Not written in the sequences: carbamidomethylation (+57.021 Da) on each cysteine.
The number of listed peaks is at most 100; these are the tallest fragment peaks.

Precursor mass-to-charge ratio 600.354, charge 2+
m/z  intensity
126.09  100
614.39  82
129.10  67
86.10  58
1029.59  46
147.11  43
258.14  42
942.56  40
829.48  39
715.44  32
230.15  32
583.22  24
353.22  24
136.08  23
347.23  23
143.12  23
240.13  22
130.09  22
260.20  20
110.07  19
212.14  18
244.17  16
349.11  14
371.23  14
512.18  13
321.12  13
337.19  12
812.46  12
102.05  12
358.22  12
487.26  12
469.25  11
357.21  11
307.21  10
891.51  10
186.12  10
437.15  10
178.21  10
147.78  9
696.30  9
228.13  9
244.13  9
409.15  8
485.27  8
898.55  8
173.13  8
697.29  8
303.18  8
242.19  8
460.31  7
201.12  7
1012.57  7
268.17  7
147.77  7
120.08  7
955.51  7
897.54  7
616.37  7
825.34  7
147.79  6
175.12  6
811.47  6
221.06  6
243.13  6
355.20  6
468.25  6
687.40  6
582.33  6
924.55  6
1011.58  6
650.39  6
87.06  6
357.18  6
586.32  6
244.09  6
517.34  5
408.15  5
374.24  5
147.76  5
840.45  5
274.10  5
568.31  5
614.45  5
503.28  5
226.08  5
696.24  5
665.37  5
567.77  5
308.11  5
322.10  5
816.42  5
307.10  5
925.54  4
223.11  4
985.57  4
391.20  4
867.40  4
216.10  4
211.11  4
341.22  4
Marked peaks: y1 = 147.11 | y2 = 260.20 | y3 = 347.23 | y4 = 460.31 | y5 = 517.34 | y6 = 614.39 | y7 = 715.44 | y8 = 829.48 | y9 = 942.56 | y10 = 1029.59 | b2 = 258.14 | b3 = 371.23 | b4 = 485.27 | b5 = 586.32 | y1-H2O = 129.10 | y1-NH3 = 130.09 | y2-H2O = 242.19 | y8-H2O = 811.47 | y8-NH3 = 812.46 | y9-H2O = 924.55 | y9-NH3 = 925.54 | y10-H2O = 1011.58 | y10-NH3 = 1012.57 | b2-H2O = 240.13 | b3-H2O = 353.22 | b4-NH3 = 468.25 | b5-H2O = 568.31 | b6-H2O = 665.37 | a1 = 143.12 | a2 = 230.15 | internal SI-CO = 173.13 | internal SI = 201.12 | internal NT = 216.10 | internal IN = 228.13 | internal PGI = 268.17 | internal PGIS = 355.20 | imm. L/I = 86.10 | imm. N = 87.06
Candidates, best first:
1. (ac)-KSINTPGISLK (99%)
Mods: acetylation on the N-terminus
Share of listed intensity explained: 56%
Backbone bonds with an ion: 10 of 10

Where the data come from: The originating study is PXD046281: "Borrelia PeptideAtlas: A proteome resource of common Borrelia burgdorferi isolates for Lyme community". Origin (species): Borreliella burgdorferi. The sample: run type: fraction series; strain: B31-5A4; extract: total proteome, high pH reversed-phase fractionation; fraction: fraction 8.